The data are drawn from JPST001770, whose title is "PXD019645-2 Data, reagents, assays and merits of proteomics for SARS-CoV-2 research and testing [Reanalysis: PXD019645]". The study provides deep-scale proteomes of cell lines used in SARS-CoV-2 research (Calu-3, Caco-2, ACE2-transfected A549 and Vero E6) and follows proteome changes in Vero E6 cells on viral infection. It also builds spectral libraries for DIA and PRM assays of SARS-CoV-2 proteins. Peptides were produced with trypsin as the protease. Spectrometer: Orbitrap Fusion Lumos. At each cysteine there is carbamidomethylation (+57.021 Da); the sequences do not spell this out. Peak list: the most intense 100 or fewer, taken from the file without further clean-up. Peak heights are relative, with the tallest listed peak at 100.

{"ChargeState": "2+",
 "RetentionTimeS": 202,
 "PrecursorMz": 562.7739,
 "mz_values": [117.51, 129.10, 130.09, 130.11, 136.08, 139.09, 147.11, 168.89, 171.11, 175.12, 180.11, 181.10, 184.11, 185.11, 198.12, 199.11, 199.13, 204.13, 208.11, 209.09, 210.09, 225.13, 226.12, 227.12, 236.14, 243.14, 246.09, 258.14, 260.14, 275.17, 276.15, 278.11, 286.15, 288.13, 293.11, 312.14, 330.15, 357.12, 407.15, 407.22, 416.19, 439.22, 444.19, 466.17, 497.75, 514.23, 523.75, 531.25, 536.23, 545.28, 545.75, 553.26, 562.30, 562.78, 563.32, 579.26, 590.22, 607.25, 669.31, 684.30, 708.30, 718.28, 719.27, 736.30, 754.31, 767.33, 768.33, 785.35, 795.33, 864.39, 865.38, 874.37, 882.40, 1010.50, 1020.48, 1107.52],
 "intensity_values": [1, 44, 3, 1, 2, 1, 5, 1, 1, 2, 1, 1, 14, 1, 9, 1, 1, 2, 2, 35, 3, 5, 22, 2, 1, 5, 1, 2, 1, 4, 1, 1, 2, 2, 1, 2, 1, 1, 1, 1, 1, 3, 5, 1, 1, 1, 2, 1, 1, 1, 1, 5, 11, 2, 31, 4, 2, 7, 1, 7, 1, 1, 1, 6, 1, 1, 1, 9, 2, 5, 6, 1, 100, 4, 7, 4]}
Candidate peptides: {"NKPTMNYEK": "high, 99%"}
Calculated mass: 1123.5332 Da; Precursor mass error: +0.0 ppm; Matched intensity: 62%; Bond coverage: 8 of 8; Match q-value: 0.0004; Measured neutral mass: 1123.533 Da; Order taken from the database: none
Explained peaks:
  882.40 y_7
  129.10 y_1-H2O
  226.12 b_2-NH3
  785.35 y_6
  684.30 y_5
  607.25 int. PTMNY
  736.30 int. PTMNYE
  865.38 y_7-NH3
  243.14 b_2
  147.11 y_1
  553.26 y_4
  225.13 b_2-H2O
  864.39 y_7-H2O
  444.19 int. PTMN
  1010.50 y_8
  439.22 y_3
  130.09 y_1-NH3
  136.08 Y immonium
  227.12 b_2-NH3 13C
  312.14 int. PTM-H2O
  258.14 y_2-H2O
  330.15 int. PTM
  130.11 y_1-H2O 13C
  199.11 int. PT
  181.10 int. PT-H2O
  536.23 y_4-NH3
  171.11 int. PT-CO
  276.15 y_2
  278.11 int. NY
  246.09 int. MN
  669.31 b_6-NH3
  767.33 y_6-H2O
  407.15 int. NYE
  416.19 b_7-H2O++
  293.11 int. YE